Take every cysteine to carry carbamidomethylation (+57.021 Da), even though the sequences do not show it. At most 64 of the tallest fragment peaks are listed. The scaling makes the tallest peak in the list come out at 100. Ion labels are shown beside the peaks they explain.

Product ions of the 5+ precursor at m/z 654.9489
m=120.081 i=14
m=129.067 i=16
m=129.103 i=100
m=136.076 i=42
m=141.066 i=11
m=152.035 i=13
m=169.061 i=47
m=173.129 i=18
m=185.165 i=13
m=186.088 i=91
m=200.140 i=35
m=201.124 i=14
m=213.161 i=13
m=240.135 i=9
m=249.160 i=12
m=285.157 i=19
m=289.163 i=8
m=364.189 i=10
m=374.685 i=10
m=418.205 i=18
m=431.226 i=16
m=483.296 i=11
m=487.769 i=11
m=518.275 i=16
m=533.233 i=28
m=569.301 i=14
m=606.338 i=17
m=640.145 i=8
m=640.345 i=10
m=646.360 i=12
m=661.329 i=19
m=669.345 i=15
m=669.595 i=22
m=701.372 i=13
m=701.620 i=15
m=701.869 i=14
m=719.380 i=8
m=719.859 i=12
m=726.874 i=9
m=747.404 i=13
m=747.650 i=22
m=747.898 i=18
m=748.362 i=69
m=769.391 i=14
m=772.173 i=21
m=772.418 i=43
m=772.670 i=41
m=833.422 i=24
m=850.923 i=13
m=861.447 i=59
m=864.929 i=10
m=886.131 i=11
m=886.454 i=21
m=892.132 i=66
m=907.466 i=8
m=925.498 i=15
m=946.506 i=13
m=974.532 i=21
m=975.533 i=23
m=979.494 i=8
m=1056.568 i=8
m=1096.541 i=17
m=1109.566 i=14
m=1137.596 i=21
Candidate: no peptide assigned

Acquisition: The proteins underwent trypsin digestion. Measured on Orbitrap Fusion Lumos (HCD).